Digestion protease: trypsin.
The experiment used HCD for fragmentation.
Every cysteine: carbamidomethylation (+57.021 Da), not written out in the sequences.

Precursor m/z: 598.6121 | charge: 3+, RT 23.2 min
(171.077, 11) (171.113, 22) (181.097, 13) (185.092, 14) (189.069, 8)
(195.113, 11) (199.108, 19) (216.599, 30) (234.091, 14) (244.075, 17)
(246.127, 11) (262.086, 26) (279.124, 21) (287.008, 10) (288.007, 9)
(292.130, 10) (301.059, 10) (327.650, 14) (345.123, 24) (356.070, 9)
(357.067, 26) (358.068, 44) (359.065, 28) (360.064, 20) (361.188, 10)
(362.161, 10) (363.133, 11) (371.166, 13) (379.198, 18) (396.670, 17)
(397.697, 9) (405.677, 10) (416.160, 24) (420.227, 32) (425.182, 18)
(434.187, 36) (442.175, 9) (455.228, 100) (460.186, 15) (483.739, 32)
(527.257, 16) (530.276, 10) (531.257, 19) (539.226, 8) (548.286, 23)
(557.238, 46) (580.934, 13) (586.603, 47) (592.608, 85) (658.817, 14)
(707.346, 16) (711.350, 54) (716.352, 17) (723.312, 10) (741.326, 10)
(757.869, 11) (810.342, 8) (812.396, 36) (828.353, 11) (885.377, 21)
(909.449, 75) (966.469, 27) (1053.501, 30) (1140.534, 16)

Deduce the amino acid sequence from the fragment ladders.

At charge 3+, a precursor m/z of 598.6121 gives a neutral mass of 1792.814 Da.

y series, C-terminal end first, starting from the mass of water plus a proton (19.018):
y? 420.227: +401.209 = an unassigned stretch
y? 548.286: +128.059 = Q
y? 711.350: +163.064 = Y
y? 812.396: +101.046 = T
y? 909.449: +97.053 = P
y? 966.469: +57.020 = G
y? 1053.501: +87.032 = S
y? 1140.534: +87.033 = S
From the end of the y ladder to the whole peptide (MH+): 653.29 = an unassigned stretch

Starting from a proton (1.007), the b series reads from the N-terminus:
b2 262.086: +261.079 = tentatively C(+57.02) + T, or M(+15.99) + N, order unknown
b3 363.133: +101.047 = T
b4 460.186: +97.053 = P
b5 557.238: +97.052 = P
b7 741.326: +184.088 = tentatively P + S, order unknown
b8 828.353: +87.027 = S
b9 885.377: +57.024 = G

b 557.238 plus y 1140.534 differs from the neutral mass plus two protons by 97.06 = P

Sequence with mass gaps: [261.079]TPPPSSGPTYQ[401.209].

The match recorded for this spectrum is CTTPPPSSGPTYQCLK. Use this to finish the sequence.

261.079 = C(cam)T (calculated 261.078)
401.209 = C(cam)LK (calculated 401.210)
Its calculated mass is 1792.812 Da, and the precursor gives 1792.814.

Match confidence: 99%
Ion assignments: 455.228 (y7^2); 592.608 (precursor-H2O^3); 909.449 (y7); 711.350 (y5); 557.238 (b5); 812.396 (y6); 483.739 (y8^2); 420.227 (y3); 1053.501 (y9); 966.469 (y8); 262.086 (b2); 345.123 (b3-H2O); 548.286 (y4); 171.113 (TP-CO internal); 885.377 (b9); 199.108 (TP internal); 531.257 (y4-NH3); 379.198 (PPPS internal); 716.352 (y13^2); 244.075 (b2-H2O); 707.346 (y13-H2O^2); 527.257 (y9^2); 1140.534 (y10); 460.186 (b4); 658.817 (y12-H2O^2); 185.092 (PS internal); 234.091 (a2); 181.097 (TP-H2O internal); 757.869 (y14-H2O^2); 828.353 (b8); 363.133 (b3); 195.113 (PP internal); 723.312 (b7-H2O); 530.276 (y4-H2O); 292.130 (YQ internal); 741.326 (b7); 442.175 (b4-H2O); 397.697 (y6-H2O^2); 539.226 (b5-H2O); 810.342 (b8-H2O)